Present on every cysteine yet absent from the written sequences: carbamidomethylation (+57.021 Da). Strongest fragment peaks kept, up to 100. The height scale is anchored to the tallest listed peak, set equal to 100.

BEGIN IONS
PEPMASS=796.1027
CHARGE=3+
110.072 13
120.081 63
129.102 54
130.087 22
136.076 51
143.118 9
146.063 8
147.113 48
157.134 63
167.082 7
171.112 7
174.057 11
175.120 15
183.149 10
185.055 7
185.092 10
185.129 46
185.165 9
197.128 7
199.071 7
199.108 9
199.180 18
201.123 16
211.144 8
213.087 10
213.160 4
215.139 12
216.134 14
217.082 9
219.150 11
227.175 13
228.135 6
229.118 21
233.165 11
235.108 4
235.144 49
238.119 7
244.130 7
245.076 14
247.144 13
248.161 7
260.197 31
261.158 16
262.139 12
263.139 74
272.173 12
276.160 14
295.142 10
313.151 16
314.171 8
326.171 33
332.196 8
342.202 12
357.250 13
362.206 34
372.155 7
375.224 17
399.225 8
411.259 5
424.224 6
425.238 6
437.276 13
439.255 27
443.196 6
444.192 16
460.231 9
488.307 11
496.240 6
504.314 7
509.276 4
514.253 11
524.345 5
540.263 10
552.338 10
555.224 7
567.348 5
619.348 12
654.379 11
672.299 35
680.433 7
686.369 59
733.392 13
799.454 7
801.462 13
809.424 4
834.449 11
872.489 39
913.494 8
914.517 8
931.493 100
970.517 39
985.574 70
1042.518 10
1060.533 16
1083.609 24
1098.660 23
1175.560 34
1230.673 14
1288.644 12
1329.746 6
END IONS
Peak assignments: 147.113 y1, 260.197 y2, 375.224 y3, 488.307 y4, 619.348 y5, 733.392 y6, 834.449 y7, 931.493 y8, 1060.533 y9, 1175.560 y10, 1288.644 y11, 185.129 b2, 332.196 b3, 872.489 b8, 985.574 b9, 1098.660 b10, 129.102 y1-H2O, 130.087 y1-NH3, 1042.518 y9-H2O, 157.134 a2, 295.142 PTN-H2O internal, 313.151 PTN internal, 326.171 PDL internal, 342.202 DLL internal, 439.255 PDLL internal, 444.192 PTNM internal, 552.338 PDLLL internal, 672.299 PTNMLD internal, 120.081 imm(F)
Sequence: ALFSKPDLLLLDEPTNMLDIK
Reliability: confident, 99%
Also possible: none found
Modifications: none
Chemical formula: C109H180N24O33S
Precursor error: -0.1 ppm
Matched intensity: 48%
Order not shown by the fragments: A1-L2, S4-L8

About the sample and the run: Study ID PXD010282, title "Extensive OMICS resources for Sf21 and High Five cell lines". Species in the dataset: Spodoptera frugiperda and Trichoplusia ni. The sample: strain: Sf21; material: cells; extract: tryptic peptides, high pH reversed-phase prefractionated; method: MaxQuant Andromeda peak list, HCD FTMS. Proteins were digested with trypsin. These are deconvoluted peaks, so an ion of higher charge, the precursor included, can appear at its 1+ m/z.